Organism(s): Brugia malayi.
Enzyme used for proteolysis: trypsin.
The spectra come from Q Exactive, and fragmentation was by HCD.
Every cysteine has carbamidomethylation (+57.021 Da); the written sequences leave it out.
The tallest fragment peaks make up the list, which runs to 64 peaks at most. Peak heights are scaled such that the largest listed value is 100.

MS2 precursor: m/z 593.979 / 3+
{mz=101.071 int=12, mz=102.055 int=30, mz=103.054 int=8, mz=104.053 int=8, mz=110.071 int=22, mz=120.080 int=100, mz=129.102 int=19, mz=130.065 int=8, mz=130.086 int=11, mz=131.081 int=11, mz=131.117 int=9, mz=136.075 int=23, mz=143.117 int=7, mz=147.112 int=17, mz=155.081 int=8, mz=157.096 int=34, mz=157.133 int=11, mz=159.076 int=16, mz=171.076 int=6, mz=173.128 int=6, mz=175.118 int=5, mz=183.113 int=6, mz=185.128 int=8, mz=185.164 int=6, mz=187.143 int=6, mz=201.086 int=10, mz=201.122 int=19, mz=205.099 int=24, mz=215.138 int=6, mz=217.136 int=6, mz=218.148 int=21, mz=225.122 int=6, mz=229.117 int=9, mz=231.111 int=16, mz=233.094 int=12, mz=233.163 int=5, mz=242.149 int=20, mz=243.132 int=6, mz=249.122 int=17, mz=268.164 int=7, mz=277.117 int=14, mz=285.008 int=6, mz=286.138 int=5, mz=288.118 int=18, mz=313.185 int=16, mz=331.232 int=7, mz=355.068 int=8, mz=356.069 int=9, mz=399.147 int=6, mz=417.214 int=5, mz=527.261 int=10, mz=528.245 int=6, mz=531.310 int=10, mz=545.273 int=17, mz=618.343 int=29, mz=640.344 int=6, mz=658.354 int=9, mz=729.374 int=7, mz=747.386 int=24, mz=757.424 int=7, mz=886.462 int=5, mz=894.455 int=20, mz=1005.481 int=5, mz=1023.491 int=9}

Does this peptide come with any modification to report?
Nope.

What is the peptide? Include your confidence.
1. TMLQALVEFESAEIAK, confident, 99%

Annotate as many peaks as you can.
101.07 [immonium Q] | 102.06 [immonium E] | 104.05 [immonium M] | 120.08 [immonium F] | 129.10 [y1-H2O] | 130.09 [y1-NH3] | 131.08 [int SA-CO] | 147.11 [y1] | 157.13 [int AL-CO] | 159.08 [int SA] | 185.13 [int AL] | 201.09 [int AE] | 201.12 [y2-NH3] | 205.10 [a2] | 215.14 [int EI-CO] | 218.15 [y2] | 225.12 [int EI-H2O] | 229.12 [int VE] | 233.09 [b2] | 242.15 [int LQ] | 243.13 [int EI] | 249.12 [int EF-CO] | 277.12 [int EF] | 288.12 [int ESA] | 313.19 [int LQA] | 331.23 [y3] | 527.26 [b5-H2O] | 528.25 [b5-NH3] | 531.31 [y5] | 545.27 [b5] | 618.34 [y6] | 640.34 [b6-H2O] | 658.35 [b6] | 729.37 [y7-H2O] | 747.39 [y7] | 757.42 [b7] | 886.46 [b8] | 894.46 [y8] | 1005.48 [y9-H2O] | 1023.49 [y9]

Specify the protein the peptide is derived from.
Bm2739 (bma-hrpl-1, A0A0I9N3M8), residues 161 to 176.

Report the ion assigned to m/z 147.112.
Identity of m/z 147.112: y1 - the last residue (K), charge 1+.

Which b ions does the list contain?
b2, b5, b6, b7 and b8.

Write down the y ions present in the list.
y1, y2, y3, y5, y6, y7, y8 and y9.